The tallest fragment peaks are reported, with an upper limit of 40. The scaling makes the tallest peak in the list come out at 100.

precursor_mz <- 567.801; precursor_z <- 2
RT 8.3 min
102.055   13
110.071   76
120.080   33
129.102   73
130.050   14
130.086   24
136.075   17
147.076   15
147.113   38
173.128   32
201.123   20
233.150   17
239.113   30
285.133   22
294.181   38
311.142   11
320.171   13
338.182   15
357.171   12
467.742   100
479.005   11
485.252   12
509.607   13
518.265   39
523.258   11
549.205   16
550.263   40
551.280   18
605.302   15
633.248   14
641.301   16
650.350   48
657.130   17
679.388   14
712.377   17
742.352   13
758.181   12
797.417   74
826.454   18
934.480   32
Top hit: VTHFVQEFK
Reliability: secure
Modifications: none | Chemical formula: C54H79N13O14 | Share of listed intensity explained: 72% | Termini: one end was not made by the enzyme
Labelled peaks: 467.74 [y7++], 110.07 [immonium H], 797.42 [y6], 129.10 [y1-H2O], 650.35 [y5], 518.27 [y8++], 147.11 [y1], 294.18 [y2], 120.08 [immonium F], 173.13 [a2], 934.48 [y7], 239.11 [internal TH], 130.09 [y1-NH3], 285.13 [internal HF], 201.12 [b2], 551.28 [y4], 712.38 [b6], 338.18 [b3], 320.17 [b3-H2O], 102.06 [immonium E], 485.25 [b4]

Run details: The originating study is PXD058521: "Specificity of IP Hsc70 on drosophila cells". Sample from Drosophila melanogaster. Experimental condition: material: cells. For digestion, trypsin was used. Data were collected with HCD fragmentation on Q Exactive HF.